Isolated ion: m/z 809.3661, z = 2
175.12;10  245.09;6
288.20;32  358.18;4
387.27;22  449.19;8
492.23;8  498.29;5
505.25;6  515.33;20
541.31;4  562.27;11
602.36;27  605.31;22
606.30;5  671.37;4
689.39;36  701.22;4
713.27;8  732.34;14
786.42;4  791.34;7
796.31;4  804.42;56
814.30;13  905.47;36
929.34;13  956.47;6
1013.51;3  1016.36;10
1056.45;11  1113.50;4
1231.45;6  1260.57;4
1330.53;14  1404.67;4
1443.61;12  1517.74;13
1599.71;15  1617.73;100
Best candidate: LPM(+15.99)FGC(+47.98)TDSSQVLR - 90%
Chemical formula: C66H108N18O25S2
Error: +0.1 ppm
Bonds covered: 11 of 13
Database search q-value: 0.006
Neutral mass: 1616.718 Da
Order not shown by the fragments: L1-M3
Peak identities: 175.12 = y1, 288.20 = y2, 358.18 = b3, 387.27 = y3, 498.29 = y4-NH3, 505.25 = b4, 515.33 = y4, 562.27 = b5, 602.36 = y5, 671.37 = y6-H2O, 689.39 = y6, 701.22 = internal PM(+15.99)FGC(+47.98)T, 713.27 = b6, 786.42 = y7-H2O, 796.31 = b7-H2O, 804.42 = y7, 814.30 = b7, 905.47 = y8, 929.34 = b8, 1016.36 = b9, 1056.45 = y9, 1113.50 = y10, 1231.45 = b11, 1260.57 = y11, 1330.53 = b12, 1443.61 = b13, 1617.73 = precursor

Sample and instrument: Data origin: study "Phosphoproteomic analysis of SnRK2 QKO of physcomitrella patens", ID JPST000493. Sample details: organism: Physcomitrella patens. Digested with trypsin. Run on TripleTOF 5600.